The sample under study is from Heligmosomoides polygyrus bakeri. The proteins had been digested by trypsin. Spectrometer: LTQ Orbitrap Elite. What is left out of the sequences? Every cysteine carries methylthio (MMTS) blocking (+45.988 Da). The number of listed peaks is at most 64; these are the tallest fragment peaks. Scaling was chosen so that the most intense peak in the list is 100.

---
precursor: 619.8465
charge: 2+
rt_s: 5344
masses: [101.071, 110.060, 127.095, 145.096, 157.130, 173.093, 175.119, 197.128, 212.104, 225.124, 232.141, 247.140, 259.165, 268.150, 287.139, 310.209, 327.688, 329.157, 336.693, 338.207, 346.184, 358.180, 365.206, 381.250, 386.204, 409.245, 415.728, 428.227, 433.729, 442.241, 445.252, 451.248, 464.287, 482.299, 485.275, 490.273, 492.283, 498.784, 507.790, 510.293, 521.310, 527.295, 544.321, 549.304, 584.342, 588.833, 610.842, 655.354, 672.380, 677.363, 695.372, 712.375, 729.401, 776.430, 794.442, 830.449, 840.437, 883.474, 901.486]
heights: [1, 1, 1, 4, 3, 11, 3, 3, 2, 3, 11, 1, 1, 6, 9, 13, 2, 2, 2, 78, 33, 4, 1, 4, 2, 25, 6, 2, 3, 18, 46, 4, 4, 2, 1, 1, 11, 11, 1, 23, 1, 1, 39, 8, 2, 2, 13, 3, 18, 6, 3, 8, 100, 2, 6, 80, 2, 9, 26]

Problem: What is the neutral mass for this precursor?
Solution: 1237.678 Da, obtained as 2 × (m/z − 1.00728).

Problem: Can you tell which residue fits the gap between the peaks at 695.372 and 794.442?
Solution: Between the peaks lies a gap of 99.070, matching valine (V), for which the residue mass is 99.068.

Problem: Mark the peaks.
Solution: y1 at 175.119 | y2 at 232.141 | y3 at 346.184 | y4 at 445.252 | y5 at 544.321 | y6 at 672.380 | y6++ at 336.693 | y7 at 729.401 | y7++ at 365.206 | y8 at 830.449 | y8++ at 415.728 | y9 at 901.486 | y9++ at 451.248 | y10++ at 507.790 | b2 at 225.124 | b3 at 338.207 | b4 at 409.245 | b5 at 510.293 | b7 at 695.372 | b8 at 794.442 | y3-NH3 at 329.157 | y4-NH3 at 428.227 | y5-NH3 at 527.295 | y6-NH3 at 655.354 | y7-NH3 at 712.375 | y9-H2O at 883.474 | y9-H2O++ at 442.241 | y10-H2O++ at 498.784 | b5-H2O at 492.283 | b6-H2O at 549.304 | b7-H2O at 677.363 | b8-H2O at 776.430 | a2 at 197.128 | a4 at 381.250 | a5 at 482.299 | precursor-H2O++ at 610.842 | internal-AT-CO at 145.096 | internal-AT at 173.093 | internal-TGQV at 386.204 | immonium Q at 101.071

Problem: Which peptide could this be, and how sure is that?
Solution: (-17.03)-QLLATGQVVNGR (99%)

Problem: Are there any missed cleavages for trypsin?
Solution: Zero missed sites.

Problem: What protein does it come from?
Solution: Venom allergen/ancylostoma secreted protein-like 2 isoform 1 (G4XWW7), residues 293 to 304; it is shared, with other genes numbering 2.

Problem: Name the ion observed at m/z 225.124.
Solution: Identity of m/z 225.124: b2 - the first 2 residues (QL), charge 1+.